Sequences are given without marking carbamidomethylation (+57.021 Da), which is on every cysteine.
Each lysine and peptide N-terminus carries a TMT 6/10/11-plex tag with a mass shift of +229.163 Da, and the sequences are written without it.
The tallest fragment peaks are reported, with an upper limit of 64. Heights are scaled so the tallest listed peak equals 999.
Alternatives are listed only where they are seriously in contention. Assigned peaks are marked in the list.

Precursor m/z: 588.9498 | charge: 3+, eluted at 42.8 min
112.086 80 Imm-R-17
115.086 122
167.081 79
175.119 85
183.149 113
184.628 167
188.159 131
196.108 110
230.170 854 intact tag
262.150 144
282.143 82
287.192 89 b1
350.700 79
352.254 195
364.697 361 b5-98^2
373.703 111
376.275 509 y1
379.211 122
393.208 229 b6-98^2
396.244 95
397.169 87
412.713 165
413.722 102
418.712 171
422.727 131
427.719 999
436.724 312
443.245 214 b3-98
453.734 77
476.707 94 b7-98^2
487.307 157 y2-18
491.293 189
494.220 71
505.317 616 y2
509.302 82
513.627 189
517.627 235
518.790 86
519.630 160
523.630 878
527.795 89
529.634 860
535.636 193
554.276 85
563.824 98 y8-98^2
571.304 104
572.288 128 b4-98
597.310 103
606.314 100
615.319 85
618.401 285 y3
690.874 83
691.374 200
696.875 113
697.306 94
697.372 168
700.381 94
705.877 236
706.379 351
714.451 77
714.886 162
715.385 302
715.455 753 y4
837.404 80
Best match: GSS(+79.97)ERGS(+79.97)PIEK
Probability: 80%
Not ruled out: GS(+79.97)SERGS(+79.97)PIEK (confidence 15%)
From protein: Zinc finger transcription factor Trps1 (TRPS1, Q9UHF7)
Organism: Homo sapiens
Precursor neutral mass: 1763.828 Da

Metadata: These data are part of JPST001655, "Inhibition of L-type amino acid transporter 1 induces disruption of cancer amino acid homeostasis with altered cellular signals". The analysed material came from Homo sapiens. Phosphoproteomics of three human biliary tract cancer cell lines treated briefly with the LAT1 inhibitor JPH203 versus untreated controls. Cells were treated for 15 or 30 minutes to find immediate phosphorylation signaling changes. Sample conditions: material: biliary tract cancer cells; strain: KKU-100; time: 30 min; extract: Fe(III)-IMAC phosphopeptide enrichment. Cleaved with trypsin. Acquired on Q Exactive.